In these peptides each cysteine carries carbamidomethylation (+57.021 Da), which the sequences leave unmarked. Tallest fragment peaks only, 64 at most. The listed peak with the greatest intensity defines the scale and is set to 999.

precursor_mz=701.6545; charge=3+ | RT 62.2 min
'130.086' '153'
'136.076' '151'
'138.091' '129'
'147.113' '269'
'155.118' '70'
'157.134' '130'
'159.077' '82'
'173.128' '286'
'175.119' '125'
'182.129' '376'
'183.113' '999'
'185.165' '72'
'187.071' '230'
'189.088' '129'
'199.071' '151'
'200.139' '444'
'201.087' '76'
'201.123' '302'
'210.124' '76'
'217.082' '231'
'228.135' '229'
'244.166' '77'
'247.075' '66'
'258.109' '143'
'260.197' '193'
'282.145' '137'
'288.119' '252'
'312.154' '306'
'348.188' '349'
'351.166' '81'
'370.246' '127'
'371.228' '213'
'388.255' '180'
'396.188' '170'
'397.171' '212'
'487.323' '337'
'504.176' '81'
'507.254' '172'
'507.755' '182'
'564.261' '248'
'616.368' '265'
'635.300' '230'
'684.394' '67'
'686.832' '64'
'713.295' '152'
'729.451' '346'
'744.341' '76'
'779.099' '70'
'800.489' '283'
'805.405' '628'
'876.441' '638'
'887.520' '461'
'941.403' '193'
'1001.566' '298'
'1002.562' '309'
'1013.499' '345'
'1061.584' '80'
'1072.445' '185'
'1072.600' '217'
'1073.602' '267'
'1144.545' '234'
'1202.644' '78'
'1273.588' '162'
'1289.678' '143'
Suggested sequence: QVADAMDVEMHAGLASEGGSK
Confidence: 99%
Chemical formula: C85H139N25O33S2
Precursor mass error: +0.4 ppm
Species: Cajanus cajan
Observed mass: 2101.942 Da
Order not shown by the fragments: Q1-V2, A3-M6, G13-L14, S16-E17, G18-S20
Marked peaks: 876.441 y10, 805.405 y9, 200.139 a2, 348.188 y4, 1013.499 y11, 147.113 y1, 288.119 int ASE, 564.261 y6, 1144.545 y12, 635.300 y7, 228.135 b2, 397.171 b4-NH3, 941.403 b9-H2O, 1072.445 b10-H2O, 507.755 y11²⁺+i, 507.254 y11²⁺, 396.188 b4-H2O, 1273.588 y13, 130.086 y1-NH3, 713.295 b7-H2O, 258.109 int ADA, 282.145 b3-NH3, 744.341 y15²⁺, 210.124 b2-H2O, 686.832 y14²⁺

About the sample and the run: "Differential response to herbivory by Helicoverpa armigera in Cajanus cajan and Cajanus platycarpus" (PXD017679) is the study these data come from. Species sampled: Cajanus cajan. The peptides result from digestion with trypsin. Run on Q Exactive HF.